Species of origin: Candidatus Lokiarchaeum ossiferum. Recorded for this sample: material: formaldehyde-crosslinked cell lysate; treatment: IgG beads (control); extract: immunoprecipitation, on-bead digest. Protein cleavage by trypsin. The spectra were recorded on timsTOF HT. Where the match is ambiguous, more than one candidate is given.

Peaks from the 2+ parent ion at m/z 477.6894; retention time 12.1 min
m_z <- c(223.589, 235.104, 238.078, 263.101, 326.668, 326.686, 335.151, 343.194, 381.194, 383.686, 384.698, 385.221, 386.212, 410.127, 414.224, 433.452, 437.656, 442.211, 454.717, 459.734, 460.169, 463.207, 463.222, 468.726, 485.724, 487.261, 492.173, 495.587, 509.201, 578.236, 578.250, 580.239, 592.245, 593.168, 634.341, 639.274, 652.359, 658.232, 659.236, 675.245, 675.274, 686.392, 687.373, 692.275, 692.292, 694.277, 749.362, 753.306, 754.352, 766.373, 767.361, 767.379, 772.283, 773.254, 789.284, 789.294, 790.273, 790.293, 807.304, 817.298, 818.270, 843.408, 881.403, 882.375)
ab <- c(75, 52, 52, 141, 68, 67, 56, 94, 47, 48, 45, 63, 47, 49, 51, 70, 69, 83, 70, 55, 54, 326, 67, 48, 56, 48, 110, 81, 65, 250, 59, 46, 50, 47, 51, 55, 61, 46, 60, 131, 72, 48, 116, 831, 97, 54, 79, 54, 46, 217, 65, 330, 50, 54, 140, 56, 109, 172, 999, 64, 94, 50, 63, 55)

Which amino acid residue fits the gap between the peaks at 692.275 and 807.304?
Peak-to-peak difference 115.029; matches aspartate (D), residue mass 115.027.

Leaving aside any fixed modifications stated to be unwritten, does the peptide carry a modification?
Yep: carbamidomethylation on C6.

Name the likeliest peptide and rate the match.
FDNDQC[Carbamidomethyl]R [99%]

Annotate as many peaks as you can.
235.104 → a2
263.101 → b2
335.151 → y2
463.207 → y3
492.173 → b4
578.236 → y4
675.245 → y5-NH3
692.275 → y5
789.294 → y6-H2O
790.273 → y6-NH3
807.304 → y6

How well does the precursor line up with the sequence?
m/z calculated: 477.6903. Resulting error: -2.0 ppm.